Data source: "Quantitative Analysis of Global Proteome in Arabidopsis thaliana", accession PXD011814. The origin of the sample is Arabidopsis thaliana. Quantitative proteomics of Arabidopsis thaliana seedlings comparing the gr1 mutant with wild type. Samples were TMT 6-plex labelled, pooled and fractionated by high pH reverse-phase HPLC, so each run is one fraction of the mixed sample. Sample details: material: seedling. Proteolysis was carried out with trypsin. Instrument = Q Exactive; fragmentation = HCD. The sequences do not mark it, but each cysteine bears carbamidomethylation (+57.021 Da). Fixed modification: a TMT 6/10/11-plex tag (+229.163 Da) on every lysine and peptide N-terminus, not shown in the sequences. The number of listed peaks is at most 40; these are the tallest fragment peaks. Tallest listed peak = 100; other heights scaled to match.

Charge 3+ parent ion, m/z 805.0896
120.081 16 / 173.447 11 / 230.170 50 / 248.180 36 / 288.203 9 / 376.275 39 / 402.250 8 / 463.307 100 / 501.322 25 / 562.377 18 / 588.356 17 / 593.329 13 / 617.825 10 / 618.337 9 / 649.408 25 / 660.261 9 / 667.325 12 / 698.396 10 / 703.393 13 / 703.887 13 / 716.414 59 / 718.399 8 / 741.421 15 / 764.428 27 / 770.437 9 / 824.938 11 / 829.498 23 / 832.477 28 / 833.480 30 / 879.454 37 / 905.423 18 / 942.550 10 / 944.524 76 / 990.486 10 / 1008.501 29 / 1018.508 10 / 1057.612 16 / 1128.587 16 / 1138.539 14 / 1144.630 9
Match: ATVSQIDLSNFEDDSVSK - almost certain
Elemental formula: C98[13C]8H171N23[15N]2O38
Share of listed intensity explained: 68%
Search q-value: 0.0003
Protein: Electron transfer flavoprotein subunit alpha, mitochondrial (ETFA, Q9C6I6)
Protein positions: 208-225
Precursor neutral mass: 2412.247 Da
Residues whose order the peaks leave open: A1-T2, N10-F11
Peaks accounted for: 120.081 [imm. F], 230.170 [whole tag], 376.275 [y(1)], 402.250 [b(2)], 463.307 [y(2)], 501.322 [b(3)], 562.377 [y(3)], 588.356 [b(4)], 649.408 [y(4)], 698.396 [b(5)-H2O], 716.414 [b(5)], 764.428 [y(5)], 829.498 [b(6)], 879.454 [y(6)], 944.524 [b(7)], 990.486 [y(7)-H2O], 1008.501 [y(7)], 1057.612 [b(8)], 1138.539 [y(8)-NH3], 1144.630 [b(9)]